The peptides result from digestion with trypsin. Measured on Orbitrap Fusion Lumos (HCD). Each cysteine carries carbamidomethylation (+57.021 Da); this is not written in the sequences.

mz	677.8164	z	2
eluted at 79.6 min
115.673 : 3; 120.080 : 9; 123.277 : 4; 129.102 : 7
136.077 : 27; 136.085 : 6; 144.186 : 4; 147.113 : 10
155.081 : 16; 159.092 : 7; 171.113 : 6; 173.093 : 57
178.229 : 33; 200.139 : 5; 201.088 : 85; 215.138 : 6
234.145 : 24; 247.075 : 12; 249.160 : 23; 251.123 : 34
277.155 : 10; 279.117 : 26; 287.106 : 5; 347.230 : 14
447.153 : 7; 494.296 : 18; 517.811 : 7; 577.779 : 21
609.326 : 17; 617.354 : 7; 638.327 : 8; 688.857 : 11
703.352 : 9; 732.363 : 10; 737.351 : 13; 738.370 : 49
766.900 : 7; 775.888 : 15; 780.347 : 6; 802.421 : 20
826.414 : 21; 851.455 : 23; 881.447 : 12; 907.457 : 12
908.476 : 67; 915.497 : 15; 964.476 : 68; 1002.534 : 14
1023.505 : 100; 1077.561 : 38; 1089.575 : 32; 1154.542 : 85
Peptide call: AEMDGLEDFLSK
Chance of being right: 0.99
Calculated monoisotopic mass: 1353.6122 Da; Error: +4.4 ppm; Cleavages seen: 10 of 11; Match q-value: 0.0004; Observed mass: 1353.618 Da; Cleavage: one end was not made by the enzyme; Order not shown by the fragments: A1-E2
Peak identities:
y(1): 147.113
y(2): 234.145
y(3): 347.230
y(4): 494.296
y(5): 609.326
y(6): 738.370
y(7): 851.455
y(8): 908.476
y(9): 1023.505
y(10): 1154.542
y(10)++: 577.779
b(2): 201.088
b(4): 447.153
y(1)-H2O: 129.102
a(2): 173.093
internal-GL: 171.113
internal-MD: 247.075
immonium F: 120.080